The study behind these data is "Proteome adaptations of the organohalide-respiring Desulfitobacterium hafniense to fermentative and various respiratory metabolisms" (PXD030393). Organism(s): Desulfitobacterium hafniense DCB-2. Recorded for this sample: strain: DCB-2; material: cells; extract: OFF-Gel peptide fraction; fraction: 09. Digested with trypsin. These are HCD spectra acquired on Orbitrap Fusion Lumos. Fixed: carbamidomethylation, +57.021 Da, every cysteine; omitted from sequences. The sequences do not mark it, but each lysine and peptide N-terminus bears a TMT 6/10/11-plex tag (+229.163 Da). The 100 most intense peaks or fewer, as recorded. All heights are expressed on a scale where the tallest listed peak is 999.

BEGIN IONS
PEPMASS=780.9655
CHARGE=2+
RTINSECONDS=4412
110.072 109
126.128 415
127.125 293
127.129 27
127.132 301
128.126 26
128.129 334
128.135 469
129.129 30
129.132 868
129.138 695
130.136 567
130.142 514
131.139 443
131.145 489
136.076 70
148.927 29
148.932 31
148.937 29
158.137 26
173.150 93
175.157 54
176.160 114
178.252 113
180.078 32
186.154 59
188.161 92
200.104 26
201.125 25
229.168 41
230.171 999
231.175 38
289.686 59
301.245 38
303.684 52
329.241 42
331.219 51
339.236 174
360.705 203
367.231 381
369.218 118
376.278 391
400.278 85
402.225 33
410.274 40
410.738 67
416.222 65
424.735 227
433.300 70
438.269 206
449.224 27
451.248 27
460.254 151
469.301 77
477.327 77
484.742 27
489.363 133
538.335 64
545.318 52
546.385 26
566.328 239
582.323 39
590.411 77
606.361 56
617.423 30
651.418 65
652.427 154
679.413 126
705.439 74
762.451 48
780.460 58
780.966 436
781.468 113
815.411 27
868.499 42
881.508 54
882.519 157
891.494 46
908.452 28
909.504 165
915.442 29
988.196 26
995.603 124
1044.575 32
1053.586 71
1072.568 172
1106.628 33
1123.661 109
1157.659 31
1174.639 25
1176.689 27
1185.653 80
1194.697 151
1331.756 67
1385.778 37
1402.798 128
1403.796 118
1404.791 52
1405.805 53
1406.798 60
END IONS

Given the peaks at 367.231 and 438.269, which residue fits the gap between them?
Peak-to-peak difference 71.038; matches alanine (A), residue mass 71.037.

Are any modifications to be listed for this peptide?
Nope.

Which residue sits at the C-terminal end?
Lysine [K].

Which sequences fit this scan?
HAQLTEYIK [firm]

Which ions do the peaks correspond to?
y1 376.278 | y2 489.363 | y3 652.427 | y5 882.519 | y6 995.603 | y7 1123.661 | y8 1194.697 | b1 367.231 | b2 438.269 | b3 566.328 | b4 679.413 | b6 909.504 | b7 1072.568 | b8 1185.653 | y7-NH3 1106.628 | y8-H2O 1176.689 | b5-H2O 762.451 | b6-H2O 891.494 | a1 339.236 | a2 410.274 | a3 538.335 | a4 651.418 | a6 881.508 | a7 1044.575 | a8 1157.659 | precursor^2+ 780.966 | int AQ 200.104 | immonium H 110.072 | immonium Y 136.076 | tag ion 230.171 | reporter ion 126.128 | reporter ion 127.125 | reporter ion 127.129 | reporter ion 127.132 | reporter ion 128.126 | reporter ion 128.129 | reporter ion 128.135 | reporter ion 129.129 | reporter ion 129.132 | reporter ion 129.138 | reporter ion 130.136 | reporter ion 130.142 | reporter ion 131.139 | reporter ion 131.145 | tag ion iso1 231.175 | precursor^2+ iso1 781.468

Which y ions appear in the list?
y1, y2, y3, y5, y6, y7 and y8.

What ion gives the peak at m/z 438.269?
mz=438.269; ion=b2; description=the first 2 residues (HA), charge 1+

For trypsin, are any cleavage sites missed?
None were missed.

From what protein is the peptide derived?
Transcriptional regulator, GntR family (Dhaf_4635, B8FXN5), residues 12 to 20.